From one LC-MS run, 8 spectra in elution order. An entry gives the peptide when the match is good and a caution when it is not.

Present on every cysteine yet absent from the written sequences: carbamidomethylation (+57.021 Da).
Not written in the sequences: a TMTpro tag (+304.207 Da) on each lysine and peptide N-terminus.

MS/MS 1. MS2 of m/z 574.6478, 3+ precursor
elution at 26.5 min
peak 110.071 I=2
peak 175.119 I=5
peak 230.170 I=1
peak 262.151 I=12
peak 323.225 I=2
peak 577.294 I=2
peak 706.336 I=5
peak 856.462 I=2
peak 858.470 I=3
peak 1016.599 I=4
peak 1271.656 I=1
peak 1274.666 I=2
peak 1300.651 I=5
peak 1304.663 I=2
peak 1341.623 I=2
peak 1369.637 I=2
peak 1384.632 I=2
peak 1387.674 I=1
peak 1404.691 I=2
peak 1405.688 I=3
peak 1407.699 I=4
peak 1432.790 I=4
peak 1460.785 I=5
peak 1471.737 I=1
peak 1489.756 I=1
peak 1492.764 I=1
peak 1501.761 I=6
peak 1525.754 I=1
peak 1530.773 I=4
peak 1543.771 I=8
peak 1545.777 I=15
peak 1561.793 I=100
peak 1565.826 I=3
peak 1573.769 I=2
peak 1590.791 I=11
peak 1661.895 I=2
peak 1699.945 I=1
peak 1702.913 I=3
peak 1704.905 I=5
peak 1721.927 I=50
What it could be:
1. AAKDEVSESR plus a sodium ion in place of a proton (+21.982 Da), site not determined, probability 40%
2. something unlisted, probability 60%
Identified fragments:
175.119 → y1
262.151 → y2
577.294 → y5
706.336 → y6
1016.599 → b4
1432.790 → a8
1460.785 → b8
1721.927 → parent

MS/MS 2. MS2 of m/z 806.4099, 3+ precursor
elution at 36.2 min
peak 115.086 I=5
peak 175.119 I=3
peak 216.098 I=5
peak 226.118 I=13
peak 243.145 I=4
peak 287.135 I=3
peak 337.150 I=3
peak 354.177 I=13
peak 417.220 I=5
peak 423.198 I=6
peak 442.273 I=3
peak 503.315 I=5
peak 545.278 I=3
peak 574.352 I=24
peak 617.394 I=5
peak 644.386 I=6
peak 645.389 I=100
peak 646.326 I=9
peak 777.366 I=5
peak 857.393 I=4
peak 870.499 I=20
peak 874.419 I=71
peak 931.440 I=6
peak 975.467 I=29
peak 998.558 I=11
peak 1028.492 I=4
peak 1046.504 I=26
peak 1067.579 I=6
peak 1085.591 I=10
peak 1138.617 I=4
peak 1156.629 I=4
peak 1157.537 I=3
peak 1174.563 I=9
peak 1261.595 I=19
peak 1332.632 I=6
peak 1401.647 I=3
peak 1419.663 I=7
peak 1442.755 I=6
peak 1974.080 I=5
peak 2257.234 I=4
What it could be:
1. PTAAPQQSASQATPMTQGQGR, probability 99%
Identified fragments:
175.119 → y1
216.098 → int QS
226.118 → int PQ
287.135 → int QSA
354.177 → int PQQ
417.220 → y4
503.315 → b2
545.278 → y5
574.352 → b3
617.394 → a4
645.389 → b4
646.326 → y6
777.366 → y7
857.393 → y8-NH3
870.499 → b6
874.419 → y8
975.467 → y9
998.558 → b7
1028.492 → y10-H2O
1046.504 → y10
1067.579 → b8-H2O
1085.591 → b8
1138.617 → b9-H2O
1156.629 → b9
1157.537 → y11-NH3
1174.563 → y11
1261.595 → y12
1332.632 → y13
1401.647 → y14-H2O
1419.663 → y14
1442.755 → b12

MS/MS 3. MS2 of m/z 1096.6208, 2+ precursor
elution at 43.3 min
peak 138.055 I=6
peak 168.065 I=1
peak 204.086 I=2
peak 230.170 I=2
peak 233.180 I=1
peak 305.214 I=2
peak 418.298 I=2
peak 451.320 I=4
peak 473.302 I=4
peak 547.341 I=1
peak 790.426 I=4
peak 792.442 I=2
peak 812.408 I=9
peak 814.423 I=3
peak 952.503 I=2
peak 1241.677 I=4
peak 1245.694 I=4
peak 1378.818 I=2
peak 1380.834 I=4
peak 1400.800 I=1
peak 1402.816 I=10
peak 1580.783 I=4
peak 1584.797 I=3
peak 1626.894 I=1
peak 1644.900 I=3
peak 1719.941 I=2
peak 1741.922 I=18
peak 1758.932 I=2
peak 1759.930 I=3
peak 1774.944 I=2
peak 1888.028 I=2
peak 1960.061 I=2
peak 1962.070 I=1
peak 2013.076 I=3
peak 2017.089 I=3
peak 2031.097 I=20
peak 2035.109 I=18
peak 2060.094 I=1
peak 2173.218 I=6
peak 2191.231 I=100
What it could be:
1. IEQDGVKPEDK + a sodium ion in place of a proton (+21.982 Da) (site open), probability 90%
Identified fragments:
305.214 → whole tag
418.298 → b1
451.320 → y1
547.341 → b2
790.426 → b4
814.423 → y4
1378.818 → b7
1402.816 → y7
1626.894 → b9
1741.922 → b10
1774.944 → y10

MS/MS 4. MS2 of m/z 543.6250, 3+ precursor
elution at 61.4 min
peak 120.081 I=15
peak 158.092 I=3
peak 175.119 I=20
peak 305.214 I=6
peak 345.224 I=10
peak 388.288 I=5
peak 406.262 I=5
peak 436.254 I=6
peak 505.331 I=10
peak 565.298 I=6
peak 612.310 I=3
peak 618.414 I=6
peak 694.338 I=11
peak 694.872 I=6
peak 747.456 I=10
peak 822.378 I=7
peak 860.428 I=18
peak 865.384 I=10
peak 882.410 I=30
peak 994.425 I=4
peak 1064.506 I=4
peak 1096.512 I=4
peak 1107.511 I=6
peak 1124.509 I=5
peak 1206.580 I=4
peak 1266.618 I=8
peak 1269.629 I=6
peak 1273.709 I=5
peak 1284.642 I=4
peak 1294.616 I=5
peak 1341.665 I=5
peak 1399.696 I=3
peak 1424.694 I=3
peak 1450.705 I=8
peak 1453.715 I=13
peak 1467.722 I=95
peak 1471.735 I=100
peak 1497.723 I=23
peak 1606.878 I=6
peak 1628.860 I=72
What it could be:
1. TVIEPMASEGLR + a sodium ion in place of a proton (+21.982 Da) (site open), probability 90%
Identified fragments:
158.092 → y1-NH3
175.119 → y1
305.214 → whole tag
345.224 → y3
406.262 → b1
505.331 → b2
612.310 → y11++
618.414 → b3
860.428 → y8
994.425 → y9-NH3
1107.511 → y10-NH3
1206.580 → y11-NH3
1284.642 → b9
1341.665 → b10
1628.860 → parent

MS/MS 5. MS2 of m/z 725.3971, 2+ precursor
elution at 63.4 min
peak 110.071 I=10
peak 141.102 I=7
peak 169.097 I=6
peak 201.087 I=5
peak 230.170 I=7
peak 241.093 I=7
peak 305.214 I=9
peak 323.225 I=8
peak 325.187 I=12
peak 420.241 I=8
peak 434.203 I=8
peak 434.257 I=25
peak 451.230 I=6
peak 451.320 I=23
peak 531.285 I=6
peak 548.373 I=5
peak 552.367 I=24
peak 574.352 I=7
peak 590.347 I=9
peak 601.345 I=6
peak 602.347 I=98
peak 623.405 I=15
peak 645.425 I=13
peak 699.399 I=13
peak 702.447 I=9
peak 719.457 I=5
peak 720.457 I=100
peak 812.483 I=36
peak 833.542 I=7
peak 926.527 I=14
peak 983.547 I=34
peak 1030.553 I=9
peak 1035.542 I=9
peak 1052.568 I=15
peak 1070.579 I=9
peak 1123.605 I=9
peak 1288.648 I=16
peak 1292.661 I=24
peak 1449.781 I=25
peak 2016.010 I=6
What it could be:
1. DM[Oxidation]ALEPK + a sodium ion in place of a proton (+21.982 Da) (site open), probability 40%
2. something unlisted, probability 60%
Identified fragments:
305.214 → whole tag
420.241 → b1
451.320 → y1
548.373 → y2
699.399 → y3
812.483 → y4
1030.553 → y6
1449.781 → parent

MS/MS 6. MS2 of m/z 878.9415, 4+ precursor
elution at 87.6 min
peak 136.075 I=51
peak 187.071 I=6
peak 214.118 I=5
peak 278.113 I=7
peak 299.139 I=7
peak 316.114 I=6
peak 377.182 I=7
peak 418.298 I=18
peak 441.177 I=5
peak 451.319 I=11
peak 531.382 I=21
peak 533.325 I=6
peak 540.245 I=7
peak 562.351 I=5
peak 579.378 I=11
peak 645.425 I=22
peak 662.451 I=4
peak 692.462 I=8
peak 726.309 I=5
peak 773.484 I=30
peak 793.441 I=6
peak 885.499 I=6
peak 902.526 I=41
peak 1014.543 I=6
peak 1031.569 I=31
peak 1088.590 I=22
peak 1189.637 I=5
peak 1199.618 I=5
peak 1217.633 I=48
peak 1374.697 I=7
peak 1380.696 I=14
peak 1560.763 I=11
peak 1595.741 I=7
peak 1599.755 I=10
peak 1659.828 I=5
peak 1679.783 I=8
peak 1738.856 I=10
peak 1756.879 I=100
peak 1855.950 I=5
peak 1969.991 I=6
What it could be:
1. LLNQEEGEYYNVPVADADNCSLLQK + a sodium ion in place of a proton (+21.982 Da) (site open), probability 90%
Identified fragments:
136.075 → immonium Y
187.071 → int EG
214.118 → int NV
278.113 → int YN
316.114 → int EEG
377.182 → int YNV
418.298 → b1
441.177 → int YYN
451.319 → y1
531.382 → b2
540.245 → int YYNV
562.351 → y2-NH3
579.378 → y2
645.425 → b3
692.462 → y3
773.484 → b4
885.499 → b5-NH3
902.526 → b5
1014.543 → b6-NH3
1031.569 → b6
1088.590 → b7
1189.637 → a8
1199.618 → b8-H2O
1217.633 → b8
1374.697 → y9
1380.696 → b9
1560.763 → y11
1659.828 → y12
1738.856 → b12-H2O
1756.879 → b12
1855.950 → y14
1969.991 → y15

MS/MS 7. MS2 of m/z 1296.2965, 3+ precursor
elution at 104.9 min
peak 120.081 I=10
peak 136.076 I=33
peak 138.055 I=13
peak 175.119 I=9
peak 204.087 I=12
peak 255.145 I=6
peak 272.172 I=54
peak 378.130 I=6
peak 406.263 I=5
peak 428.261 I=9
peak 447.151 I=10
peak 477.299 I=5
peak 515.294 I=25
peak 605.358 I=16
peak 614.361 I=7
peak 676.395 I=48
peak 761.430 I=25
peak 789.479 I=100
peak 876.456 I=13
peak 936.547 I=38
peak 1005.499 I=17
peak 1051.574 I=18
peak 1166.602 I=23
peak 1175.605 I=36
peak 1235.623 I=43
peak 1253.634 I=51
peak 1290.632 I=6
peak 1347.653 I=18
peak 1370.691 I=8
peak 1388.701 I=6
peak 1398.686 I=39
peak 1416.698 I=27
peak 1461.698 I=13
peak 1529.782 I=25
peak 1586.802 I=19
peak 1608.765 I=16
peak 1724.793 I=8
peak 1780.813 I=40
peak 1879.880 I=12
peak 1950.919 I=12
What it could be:
1. TAQAIFDDSYLGYSVAVGDFNGDGIEDFVSGVPR selected as M+1, probability 99%
Identified fragments:
120.081 → immonium F
136.076 → immonium Y
175.119 → y1
255.145 → y2-NH3
272.172 → y2
378.130 → int FDD
406.263 → b1
428.261 → y4
477.299 → b2
515.294 → y5
605.358 → b3
614.361 → y6
676.395 → b4
761.430 → y7
789.479 → b5
876.456 → y8
936.547 → b6
1005.499 → y9
1051.574 → b7
1166.602 → b8
1175.605 → y11
1235.623 → b9-H2O
1253.634 → b9
1290.632 → y12
1347.653 → y13
1388.701 → a10
1398.686 → b10-H2O
1416.698 → b10
1461.698 → y14
1529.782 → b11
1586.802 → b12
1608.765 → y15
1780.813 → y17
1879.880 → y18
1950.919 → y19

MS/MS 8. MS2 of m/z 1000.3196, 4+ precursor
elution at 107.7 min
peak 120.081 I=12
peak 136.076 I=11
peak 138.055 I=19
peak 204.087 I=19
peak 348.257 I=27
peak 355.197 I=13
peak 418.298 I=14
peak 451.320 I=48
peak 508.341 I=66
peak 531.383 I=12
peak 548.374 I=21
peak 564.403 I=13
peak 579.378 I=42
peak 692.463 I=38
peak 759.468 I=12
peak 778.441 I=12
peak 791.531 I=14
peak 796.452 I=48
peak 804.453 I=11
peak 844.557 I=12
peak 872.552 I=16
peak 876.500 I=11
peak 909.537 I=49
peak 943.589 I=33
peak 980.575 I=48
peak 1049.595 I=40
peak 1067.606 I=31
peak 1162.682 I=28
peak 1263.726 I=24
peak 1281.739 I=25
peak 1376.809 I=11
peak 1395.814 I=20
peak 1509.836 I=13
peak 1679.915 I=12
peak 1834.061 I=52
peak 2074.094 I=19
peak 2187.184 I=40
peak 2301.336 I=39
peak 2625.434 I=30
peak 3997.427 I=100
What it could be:
1. VFSSALASITLDTSPGSLIPLLDPDSGLLVLAGK + a sodium ion in place of a proton (+21.982 Da) (site open), probability 40%
2. something unlisted, probability 60%
Identified fragments:
120.081 → immonium F
355.197 → int PGSL
451.320 → y1
508.341 → y2
579.378 → y3
692.463 → y4
778.441 → b5-H2O
791.531 → y5
796.452 → b5
909.537 → b6
980.575 → b7
1049.595 → b8-H2O
1067.606 → b8
1162.682 → b9-H2O
1263.726 → b10-H2O
1281.739 → b10
1376.809 → b11-H2O
1509.836 → y27++
2074.094 → b18
2187.184 → b19
2625.434 → b23

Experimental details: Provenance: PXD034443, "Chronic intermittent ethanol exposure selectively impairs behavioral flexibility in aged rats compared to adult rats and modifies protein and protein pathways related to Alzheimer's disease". Sample organism: Rattus norvegicus. The sample: material: hippocampus; time: aged (70 weeks old at start); tmt mix: ethanol gavage and water gavage rats; fraction: 21. Protease for the digest: trypsin. Run on Q Exactive HF.